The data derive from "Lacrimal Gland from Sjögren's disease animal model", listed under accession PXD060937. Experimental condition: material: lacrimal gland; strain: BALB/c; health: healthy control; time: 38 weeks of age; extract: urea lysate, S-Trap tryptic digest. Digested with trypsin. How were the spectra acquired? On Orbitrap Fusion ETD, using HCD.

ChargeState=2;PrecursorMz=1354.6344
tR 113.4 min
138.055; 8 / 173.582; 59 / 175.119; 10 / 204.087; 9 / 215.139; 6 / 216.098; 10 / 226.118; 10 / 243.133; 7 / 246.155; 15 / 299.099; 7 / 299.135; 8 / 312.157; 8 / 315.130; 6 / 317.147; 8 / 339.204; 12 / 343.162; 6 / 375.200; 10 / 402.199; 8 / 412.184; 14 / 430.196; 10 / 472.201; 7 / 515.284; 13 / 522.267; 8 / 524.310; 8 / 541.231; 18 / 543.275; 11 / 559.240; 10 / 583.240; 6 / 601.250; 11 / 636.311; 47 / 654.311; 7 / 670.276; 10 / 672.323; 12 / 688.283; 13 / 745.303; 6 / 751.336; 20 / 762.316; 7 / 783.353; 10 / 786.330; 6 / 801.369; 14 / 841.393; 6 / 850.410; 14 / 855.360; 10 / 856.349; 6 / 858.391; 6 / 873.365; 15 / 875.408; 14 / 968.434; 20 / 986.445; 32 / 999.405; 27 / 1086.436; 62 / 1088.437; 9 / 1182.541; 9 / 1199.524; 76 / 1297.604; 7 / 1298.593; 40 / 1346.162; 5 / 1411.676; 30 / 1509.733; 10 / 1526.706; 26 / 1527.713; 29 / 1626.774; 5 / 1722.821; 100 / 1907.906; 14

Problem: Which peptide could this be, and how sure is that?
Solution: ISN(+0.98)GGLEEGQPVDLVLSC(+45.99)VDNFEAR 90%

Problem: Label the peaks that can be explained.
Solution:
y15+ 1722.821
y10+ 1199.524
y9+ 1086.436
y5+ 636.311
y11+ 1298.593
b10+ 986.445
y12+ 1411.676
y13+ isotope 1527.713
y8+ 999.405
y13+ 1526.706
y6+ 751.336
b10-H2O+ 968.434
y2+ 246.155
b8+ 801.369
b5-H2O+ 412.184
y7+ 850.410
y17+ 1907.906
a6+ 515.284
b7+ 672.323
b6+ 543.275
b5+ 430.196
int QP 226.118
y1+ 175.119
b8-H2O+ 783.353
b15+ 1509.733
y3+ 375.200
y4+ 522.267
int PVDLV 524.310
int PVD 312.157
a5+ 402.199
b13+ 1297.604
b7-H2O+ 654.311
int LE 243.133
int EGQ 315.130
b9+ 858.391
int N(+0.98)GGL 343.162
int LE-CO 215.139

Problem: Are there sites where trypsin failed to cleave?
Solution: No missed cleavages.

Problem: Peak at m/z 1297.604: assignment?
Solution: The peak at m/z 1297.604 is the ion b13+, which here means the first 13 residues (ISNGGLEEGQPVD), charge 1+.